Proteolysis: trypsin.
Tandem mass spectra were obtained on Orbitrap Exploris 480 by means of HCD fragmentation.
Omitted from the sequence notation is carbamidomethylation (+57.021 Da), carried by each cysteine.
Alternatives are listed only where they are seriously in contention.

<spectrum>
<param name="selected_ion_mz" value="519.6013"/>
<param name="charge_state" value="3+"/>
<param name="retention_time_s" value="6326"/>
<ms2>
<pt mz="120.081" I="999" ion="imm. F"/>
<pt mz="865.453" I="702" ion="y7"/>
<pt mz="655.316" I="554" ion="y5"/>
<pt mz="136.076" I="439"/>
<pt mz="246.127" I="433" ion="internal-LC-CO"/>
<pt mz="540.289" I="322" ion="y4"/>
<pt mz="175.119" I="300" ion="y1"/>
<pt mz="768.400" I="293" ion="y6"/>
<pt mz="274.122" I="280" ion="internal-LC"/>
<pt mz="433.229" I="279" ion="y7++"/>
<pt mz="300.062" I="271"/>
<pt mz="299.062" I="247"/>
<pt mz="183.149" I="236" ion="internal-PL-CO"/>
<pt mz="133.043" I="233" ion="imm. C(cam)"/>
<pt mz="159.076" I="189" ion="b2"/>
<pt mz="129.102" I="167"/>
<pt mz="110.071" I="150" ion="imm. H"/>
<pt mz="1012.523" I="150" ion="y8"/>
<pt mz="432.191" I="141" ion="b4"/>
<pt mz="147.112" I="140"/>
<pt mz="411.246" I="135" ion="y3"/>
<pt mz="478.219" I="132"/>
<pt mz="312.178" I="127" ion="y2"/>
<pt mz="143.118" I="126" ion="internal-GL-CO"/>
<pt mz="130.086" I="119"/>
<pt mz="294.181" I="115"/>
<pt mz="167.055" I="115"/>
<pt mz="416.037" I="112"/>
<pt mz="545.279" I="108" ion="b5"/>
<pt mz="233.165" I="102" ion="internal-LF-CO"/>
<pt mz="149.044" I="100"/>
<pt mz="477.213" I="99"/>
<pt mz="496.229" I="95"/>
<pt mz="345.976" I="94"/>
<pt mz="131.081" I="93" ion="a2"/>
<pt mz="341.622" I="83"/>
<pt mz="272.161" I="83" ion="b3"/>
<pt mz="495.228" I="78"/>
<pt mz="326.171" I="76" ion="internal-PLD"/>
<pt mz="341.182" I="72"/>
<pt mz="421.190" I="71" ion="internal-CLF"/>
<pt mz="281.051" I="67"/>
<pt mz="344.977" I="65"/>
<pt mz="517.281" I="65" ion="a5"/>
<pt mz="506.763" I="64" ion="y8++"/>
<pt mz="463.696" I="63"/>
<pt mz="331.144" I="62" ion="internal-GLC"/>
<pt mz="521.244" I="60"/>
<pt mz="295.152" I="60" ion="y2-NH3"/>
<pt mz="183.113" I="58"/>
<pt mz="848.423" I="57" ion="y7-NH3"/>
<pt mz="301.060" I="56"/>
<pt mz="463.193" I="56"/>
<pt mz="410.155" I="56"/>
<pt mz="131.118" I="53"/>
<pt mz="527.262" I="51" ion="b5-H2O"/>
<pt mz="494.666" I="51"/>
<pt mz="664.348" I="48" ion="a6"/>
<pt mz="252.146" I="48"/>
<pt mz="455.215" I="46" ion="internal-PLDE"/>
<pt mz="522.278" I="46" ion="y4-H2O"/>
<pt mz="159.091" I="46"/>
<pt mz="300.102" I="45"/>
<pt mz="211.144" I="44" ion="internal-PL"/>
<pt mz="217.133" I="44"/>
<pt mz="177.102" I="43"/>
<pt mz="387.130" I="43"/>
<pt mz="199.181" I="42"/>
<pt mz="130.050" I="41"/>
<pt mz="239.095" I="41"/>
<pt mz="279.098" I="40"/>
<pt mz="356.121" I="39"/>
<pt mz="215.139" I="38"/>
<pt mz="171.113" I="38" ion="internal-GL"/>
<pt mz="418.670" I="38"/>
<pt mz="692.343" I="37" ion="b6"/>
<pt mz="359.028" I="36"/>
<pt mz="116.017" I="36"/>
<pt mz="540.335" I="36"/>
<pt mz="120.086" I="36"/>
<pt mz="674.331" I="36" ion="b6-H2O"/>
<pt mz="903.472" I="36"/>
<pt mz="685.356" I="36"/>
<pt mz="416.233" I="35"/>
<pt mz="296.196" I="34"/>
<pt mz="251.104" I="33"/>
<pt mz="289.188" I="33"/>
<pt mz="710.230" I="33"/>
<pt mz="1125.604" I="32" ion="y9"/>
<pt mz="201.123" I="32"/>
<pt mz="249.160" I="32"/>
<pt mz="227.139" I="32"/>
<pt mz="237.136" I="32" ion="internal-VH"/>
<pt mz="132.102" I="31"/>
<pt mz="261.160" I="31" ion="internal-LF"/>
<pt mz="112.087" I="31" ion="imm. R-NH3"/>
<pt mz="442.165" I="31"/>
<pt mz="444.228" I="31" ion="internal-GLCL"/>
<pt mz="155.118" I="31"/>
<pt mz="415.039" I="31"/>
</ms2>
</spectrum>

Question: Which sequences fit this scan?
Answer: {"TGLCLFPLDEVHR": "99%"}

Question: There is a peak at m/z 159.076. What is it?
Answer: Ion b2 is the peak at m/z 159.076: the first 2 residues (TG), charge 1+.

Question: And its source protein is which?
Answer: Plexin-B2 (PLXNB2, G3X755), residues 405 to 417.

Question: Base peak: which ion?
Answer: m/z 120.081 is due to imm. F, that is, the immonium ion of phenylalanine.